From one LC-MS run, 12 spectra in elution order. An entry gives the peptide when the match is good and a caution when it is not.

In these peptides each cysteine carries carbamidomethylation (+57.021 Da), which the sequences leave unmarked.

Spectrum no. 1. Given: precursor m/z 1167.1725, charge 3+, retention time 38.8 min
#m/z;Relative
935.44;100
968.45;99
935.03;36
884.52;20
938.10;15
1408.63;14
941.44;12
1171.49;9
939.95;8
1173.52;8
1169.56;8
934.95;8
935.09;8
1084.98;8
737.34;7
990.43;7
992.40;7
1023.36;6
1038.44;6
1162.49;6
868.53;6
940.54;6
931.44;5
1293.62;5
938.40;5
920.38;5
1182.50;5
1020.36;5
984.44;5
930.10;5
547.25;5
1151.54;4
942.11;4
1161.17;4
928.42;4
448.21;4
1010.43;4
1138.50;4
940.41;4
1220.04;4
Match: QEFAAN(+0.98)GSNANNLQDSENSVGNVQDSASTTGESR - 15% or QEFAANGSNANNLQDSEN(+0.98)SVGNVQDSASTTGESR - 10% or QEFAANGSNANN(+0.98)LQDSENSVGNVQDSASTTGESR - 10% or QEFAANGSNAN(+0.98)NLQDSENSVGNVQDSASTTGESR - 10% or something else - 55%
Positional isomers that this scan does not fully resolve.
Neutral mass: 3498.496 Da
Identified fragments (first sequence): y4 (448.21) | b5 (547.25) | y7 (737.34) | b9 (920.38) | y10 (1010.43) | y11 (1138.50) | precursor-18^3+ (1161.17) | y14 (1408.63)

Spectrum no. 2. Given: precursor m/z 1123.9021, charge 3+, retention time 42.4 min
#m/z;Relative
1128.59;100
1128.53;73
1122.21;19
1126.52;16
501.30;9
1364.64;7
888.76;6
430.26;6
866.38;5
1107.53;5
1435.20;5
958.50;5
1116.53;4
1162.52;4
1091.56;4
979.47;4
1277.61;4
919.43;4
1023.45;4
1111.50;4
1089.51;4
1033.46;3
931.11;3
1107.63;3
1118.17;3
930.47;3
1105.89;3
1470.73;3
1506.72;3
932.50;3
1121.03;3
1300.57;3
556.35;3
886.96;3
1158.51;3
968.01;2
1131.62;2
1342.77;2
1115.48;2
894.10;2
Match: GKPLEQAPLASSSSAPSLAAAASN(+0.98)ATSTATEAPSVK - 55% or something else - 45%
Neutral mass: 3368.684 Da
Identified fragments: y4 (430.26) | y5 (501.30) | b20^2+ (932.50) | b21^2+ (968.01) | y11 (1091.56) | y13 (1277.61) | y14 (1364.64) | b31^2+ (1435.20) | b32^2+ (1470.73) | y16 (1506.72)

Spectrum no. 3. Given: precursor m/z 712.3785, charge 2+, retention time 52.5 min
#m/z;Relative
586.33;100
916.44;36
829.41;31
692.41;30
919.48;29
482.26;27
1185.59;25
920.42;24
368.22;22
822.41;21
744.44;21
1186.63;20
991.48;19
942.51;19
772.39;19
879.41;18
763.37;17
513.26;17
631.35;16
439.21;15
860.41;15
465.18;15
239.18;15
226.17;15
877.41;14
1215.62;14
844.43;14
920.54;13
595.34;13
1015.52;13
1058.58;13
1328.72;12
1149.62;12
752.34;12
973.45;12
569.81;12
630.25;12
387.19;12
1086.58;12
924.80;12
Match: (+26.02)-VLENLGADPSNIR - 85% or something else - 15%
Share of listed intensity explained: 34%; Neutral mass: 1422.742 Da; Order not shown by the fragments: V1-L2, A7-D8, P9-R13
Identified fragments: b2 (239.18) | b3 (368.22) | b4 (482.26) | y5 (586.33) | b5 (595.34) | y7 (772.39) | y8 (829.41) | y9 (942.51) | y11 (1185.59)

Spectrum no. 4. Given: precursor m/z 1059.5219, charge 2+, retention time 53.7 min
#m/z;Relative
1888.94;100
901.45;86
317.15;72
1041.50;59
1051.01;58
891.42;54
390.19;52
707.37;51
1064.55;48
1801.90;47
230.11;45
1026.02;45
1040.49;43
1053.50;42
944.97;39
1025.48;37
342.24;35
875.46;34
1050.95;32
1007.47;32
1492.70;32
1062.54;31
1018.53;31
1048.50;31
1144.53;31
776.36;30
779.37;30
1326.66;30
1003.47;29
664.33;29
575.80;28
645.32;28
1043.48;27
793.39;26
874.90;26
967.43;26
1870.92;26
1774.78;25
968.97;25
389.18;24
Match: TPGNLQTTNVQATFTNLSPN - 60% or something else - 40%
Neutral mass: 2117.029 Da
Identified fragments: y2 (230.11) | y3 (317.15) | y6 (645.32) | precursor-17^2+ (1051.01) | b13 (1326.66) | b17 (1801.90) | b18-18 (1870.92) | b18 (1888.94)

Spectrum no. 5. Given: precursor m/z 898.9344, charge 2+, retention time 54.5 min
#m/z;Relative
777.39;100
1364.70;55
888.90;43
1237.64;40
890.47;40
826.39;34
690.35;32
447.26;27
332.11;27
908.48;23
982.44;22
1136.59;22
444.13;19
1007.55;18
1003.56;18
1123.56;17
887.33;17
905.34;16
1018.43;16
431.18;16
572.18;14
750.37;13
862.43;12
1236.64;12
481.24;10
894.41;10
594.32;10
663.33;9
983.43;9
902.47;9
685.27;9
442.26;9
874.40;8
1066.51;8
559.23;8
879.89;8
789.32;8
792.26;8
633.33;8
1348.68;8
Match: SEDVQTEVSQVLNGYK at M+1 - 90%
Elemental formula: C76H122N20O30; Share of listed intensity explained: 29%; Neutral mass: 1795.854 Da (M+1 peak); Order not shown by the fragments: S1-D3, S9-V11, N13-K16
Identified fragments: b3 (332.11) | b4 (431.18) | y4 (481.24) | b5 (559.23) | y5 (594.32) | b7 (789.32) | y8-18 (890.47) | y8 (908.48) | y9 (1007.55) | y10 (1136.59) | y11 (1237.64) | y12-17 (1348.68)

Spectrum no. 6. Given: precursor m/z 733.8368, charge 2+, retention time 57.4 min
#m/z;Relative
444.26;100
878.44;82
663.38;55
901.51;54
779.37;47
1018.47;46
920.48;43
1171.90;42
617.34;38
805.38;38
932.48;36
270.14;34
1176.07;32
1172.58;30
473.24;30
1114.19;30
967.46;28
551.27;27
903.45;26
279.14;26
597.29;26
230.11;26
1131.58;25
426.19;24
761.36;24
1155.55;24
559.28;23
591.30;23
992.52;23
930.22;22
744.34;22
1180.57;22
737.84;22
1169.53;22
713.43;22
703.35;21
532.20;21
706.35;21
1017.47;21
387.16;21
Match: DGYIFSWGYTEK at M+1 - 60% or something else - 40%
Neutral mass: 1465.659 Da (M+1 peak)
Identified fragments: y5 (597.29) | y8 (1017.47) | y8 isotope (1018.47)

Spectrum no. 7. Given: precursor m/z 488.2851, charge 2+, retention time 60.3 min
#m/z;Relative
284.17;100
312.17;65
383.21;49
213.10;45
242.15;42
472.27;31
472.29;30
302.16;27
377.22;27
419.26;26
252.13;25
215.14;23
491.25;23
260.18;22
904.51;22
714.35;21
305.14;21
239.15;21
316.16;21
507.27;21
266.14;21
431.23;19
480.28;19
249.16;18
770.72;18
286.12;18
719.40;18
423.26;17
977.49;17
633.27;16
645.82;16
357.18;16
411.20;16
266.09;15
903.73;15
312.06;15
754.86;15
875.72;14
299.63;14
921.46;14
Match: (+26.02)-VWAIGYIK - 90%
Share of listed intensity explained: 29%; Neutral mass: 974.556 Da; Order not shown by the fragments: V1-W2, Y6-K8
Identified fragments: int AIG (242.15) | a2 (284.17) | b2 (312.17) | b3 (383.21) | y3 (423.26) | y4 (480.28)

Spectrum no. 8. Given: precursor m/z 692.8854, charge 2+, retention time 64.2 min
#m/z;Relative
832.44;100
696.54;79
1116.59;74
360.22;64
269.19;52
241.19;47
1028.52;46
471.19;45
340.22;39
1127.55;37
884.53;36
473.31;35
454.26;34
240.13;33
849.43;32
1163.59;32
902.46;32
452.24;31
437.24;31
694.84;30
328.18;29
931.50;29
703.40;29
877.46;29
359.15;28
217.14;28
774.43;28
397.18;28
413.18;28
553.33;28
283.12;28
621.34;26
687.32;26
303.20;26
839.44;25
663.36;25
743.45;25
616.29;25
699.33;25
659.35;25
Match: (+42.01)-ILANVEETIGVGK - 80% or something else - 20%
Neutral mass: 1383.756 Da
Identified fragments: a2 (241.19) | b2 (269.19) | y3 (303.20) | b3 (340.22) | y4 (360.22) | b4-17 (437.24) | b4 (454.26) | y5 (473.31) | b5 (553.33) | y7 (703.40) | y8 (832.44) | y9 (931.50) | y10-17 (1028.52) | y11 (1116.59)

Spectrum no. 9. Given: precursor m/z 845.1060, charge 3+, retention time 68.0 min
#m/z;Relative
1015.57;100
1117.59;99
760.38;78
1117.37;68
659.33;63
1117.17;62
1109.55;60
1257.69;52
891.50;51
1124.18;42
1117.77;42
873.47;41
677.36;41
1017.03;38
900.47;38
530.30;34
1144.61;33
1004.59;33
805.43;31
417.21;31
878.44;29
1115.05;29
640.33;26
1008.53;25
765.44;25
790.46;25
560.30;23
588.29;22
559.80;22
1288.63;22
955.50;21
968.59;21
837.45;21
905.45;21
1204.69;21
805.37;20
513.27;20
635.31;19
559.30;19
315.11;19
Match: SVKPPIFSCFGDIALAIGAHFER at M+1 - 60% or something else - 40%
Neutral mass: 2532.296 Da (M+1 peak)
Identified fragments: y4 (588.29) | y5 (659.33) | b14^2+ (760.38) | y8 (900.47) | y20^2+ (1109.55)

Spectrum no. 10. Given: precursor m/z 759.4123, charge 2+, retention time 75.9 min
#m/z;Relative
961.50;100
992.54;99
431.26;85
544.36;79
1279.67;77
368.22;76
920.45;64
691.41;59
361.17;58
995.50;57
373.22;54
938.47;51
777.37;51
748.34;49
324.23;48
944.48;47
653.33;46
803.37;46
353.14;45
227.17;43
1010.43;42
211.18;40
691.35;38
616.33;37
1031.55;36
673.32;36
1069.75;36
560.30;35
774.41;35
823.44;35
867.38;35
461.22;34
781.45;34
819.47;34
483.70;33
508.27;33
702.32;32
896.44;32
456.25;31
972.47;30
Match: (+26.02)-VLESAFTALEGLNK - 40% or something else - 60%
Neutral mass: 1516.810 Da
Identified fragments: a2 (211.18) | b3 (368.22) | y4 (431.26) | b5-18 (508.27) | y5 (560.30) | b7 (774.41) | y9 (992.54) | y12 (1279.67)

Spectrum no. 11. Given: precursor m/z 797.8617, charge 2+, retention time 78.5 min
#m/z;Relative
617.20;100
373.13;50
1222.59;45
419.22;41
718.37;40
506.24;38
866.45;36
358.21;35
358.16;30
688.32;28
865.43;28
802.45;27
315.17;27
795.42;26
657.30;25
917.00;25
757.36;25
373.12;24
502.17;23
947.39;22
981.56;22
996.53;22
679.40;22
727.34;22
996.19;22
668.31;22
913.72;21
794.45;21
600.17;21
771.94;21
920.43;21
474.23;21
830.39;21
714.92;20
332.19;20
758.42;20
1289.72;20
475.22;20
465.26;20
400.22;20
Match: (+26.02)-CWEDIFDAISNAK - 85% or something else - 15%
Share of listed intensity explained: 34%; Neutral mass: 1593.709 Da; Order not shown by the fragments: C1-W2, D7-I9, N11-K13
Identified fragments: y3-17 (315.17) | y3 (332.19) | b2 (373.13) | y4 (419.22) | b3 (502.17) | b4 (617.20) | y7 (718.37) | y8 (865.43) | y11 (1222.59)

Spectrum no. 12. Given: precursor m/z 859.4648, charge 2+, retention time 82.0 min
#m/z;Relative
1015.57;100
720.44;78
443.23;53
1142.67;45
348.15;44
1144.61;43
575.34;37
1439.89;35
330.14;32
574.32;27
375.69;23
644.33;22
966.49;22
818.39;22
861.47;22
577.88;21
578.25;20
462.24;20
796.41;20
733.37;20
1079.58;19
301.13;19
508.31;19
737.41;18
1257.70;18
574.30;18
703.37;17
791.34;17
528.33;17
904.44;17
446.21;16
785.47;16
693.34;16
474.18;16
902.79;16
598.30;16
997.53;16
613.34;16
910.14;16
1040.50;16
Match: (+26.02)-SFSILEPLFQNIQR - 40% or something else - 60%
Neutral mass: 1716.915 Da
Identified fragments: b3-18 (330.14) | b3 (348.15) | b4-18 (443.23) | b5 (574.32) | b6 (703.37) | y8 (1015.57) | y9 (1144.61) | y10 (1257.70)

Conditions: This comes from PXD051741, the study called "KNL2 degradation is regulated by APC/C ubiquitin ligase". The sample analysed here came from Arabidopsis thaliana. Sample details: extract: IgG bead affinity purification, in-gel tryptic digest. Enzyme used for proteolysis: trypsin. The instrument used was maXis.